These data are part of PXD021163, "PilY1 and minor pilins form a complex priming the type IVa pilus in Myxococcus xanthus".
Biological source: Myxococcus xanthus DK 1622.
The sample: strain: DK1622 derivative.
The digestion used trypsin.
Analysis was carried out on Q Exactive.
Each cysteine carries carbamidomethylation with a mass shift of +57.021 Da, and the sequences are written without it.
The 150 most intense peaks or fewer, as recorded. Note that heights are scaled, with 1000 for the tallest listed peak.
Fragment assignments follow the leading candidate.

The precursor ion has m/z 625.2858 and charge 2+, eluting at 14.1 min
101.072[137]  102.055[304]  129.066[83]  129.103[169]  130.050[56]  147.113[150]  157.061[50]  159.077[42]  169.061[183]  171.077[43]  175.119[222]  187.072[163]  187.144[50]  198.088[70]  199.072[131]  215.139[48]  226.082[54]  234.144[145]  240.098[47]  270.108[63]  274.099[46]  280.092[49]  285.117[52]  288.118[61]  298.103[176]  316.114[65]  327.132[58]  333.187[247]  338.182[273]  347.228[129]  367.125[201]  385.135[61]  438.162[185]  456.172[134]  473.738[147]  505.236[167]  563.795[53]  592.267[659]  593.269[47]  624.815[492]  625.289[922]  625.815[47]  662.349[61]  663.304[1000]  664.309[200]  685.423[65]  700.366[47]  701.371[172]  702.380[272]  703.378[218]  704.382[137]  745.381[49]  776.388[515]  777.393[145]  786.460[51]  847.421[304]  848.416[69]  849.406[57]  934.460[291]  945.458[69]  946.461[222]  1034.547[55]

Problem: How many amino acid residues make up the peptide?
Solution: A total of 13 residues.

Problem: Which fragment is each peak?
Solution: 175.119 [y1], 333.187 [y3], 505.236 [y5], 592.267 [y6], 663.304 [y7], 776.388 [y8], 847.421 [y9], 934.460 [y10], 187.072 [b2], 316.114 [b3], 169.061 [b2-H2O], 298.103 [b3-H2O], 385.135 [b4-H2O], 456.172 [b5-H2O], 102.055 [a1], 159.077 [a2], 288.118 [a3], 625.289 [p²⁺], 593.269 [y6 iso1], 664.309 [y7 iso1], 777.393 [y8 iso1]

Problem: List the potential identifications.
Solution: EGESALASGDASR
Confidence: 0.99

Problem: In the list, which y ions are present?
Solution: y1, y3, y5, y6, y7, y8, y9 and y10.

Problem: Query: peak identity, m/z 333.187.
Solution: The ion y3 gives the peak at m/z 333.187; it corresponds to the last 3 residues (ASR), charge 1+.

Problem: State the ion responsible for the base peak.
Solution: The ion y7 accounts for m/z 663.304: the last 7 residues (ASGDASR), charge 1+.

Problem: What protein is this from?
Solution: Serine/threonine protein kinase (MXAN_6183, Q1CZ59), residues 599 to 611.